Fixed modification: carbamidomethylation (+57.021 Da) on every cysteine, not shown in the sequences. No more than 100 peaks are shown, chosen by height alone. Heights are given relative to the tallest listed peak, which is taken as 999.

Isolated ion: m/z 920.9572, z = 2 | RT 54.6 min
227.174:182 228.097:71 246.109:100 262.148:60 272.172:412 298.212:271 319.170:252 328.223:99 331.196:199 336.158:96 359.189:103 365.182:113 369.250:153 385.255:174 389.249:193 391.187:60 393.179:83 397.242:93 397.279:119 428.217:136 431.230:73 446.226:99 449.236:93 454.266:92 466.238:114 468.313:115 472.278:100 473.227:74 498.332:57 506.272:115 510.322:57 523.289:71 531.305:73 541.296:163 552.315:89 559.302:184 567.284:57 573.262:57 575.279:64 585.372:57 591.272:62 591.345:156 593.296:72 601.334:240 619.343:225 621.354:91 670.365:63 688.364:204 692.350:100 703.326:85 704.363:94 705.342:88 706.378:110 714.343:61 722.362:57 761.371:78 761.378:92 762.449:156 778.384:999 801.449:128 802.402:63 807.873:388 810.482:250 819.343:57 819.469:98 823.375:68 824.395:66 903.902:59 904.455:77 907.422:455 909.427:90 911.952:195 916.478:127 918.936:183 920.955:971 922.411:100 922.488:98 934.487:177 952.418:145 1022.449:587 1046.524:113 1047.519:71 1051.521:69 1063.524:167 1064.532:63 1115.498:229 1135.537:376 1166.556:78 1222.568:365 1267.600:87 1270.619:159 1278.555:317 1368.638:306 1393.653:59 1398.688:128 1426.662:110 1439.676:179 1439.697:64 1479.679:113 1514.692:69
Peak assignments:
- y(2) +SR, 262.15
- y(3) +G, 319.17
- y(4) +F, 466.24
- y(5) +T, 567.28
- y(7) +PN, 778.38
- y(8) +E, 907.42
- y(9) +D, 1022.45
- y(10) +L, 1135.54
- y(11) +S, 1222.57
- y(13) +GF, 1426.66
- y(15)(2+) +TS, 807.87
- b(2) +LL, 227.17
- b(3) +T, 328.22
- b(5) +SG, 472.28
- b(6) +F, 619.34
- b(7) +S, 706.38
- b(8) +L, 819.47
- b(9) +D, 934.49
- b(10) +E, 1063.52
- y(7)-NH3, 761.37
- b(4)-H2O, 397.24
- b(5)-H2O, 454.27
- b(6)-H2O, 601.33
- b(7)-H2O, 688.36
- b(8)-H2O, 801.45
- b(9)-H2O, 916.48
- a(6), 591.35
- precursor-H2O(2+), 911.95
- precursor(2+), 920.96
- internal TSG-H2O, 228.10
- internal TSG, 246.11
- internal LTSG, 359.19
- internal TSGF, 393.18
- b(10) 13C, 1064.53
Best candidate: LLTSGFSLDEPNTFGSR (confidence 0.99)
Mods: none; Calculated mass: 1839.9003 Da; Precursor error: -0.2 ppm; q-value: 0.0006; Neutral mass: 1839.900 Da; Specificity: one end was not made by the enzyme

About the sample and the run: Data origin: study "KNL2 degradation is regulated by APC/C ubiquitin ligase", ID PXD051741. The specimen is from Arabidopsis thaliana. Experimental condition: extract: IgG bead affinity purification, in-gel tryptic digest. The sample was digested using trypsin. Spectra were acquired on maXis.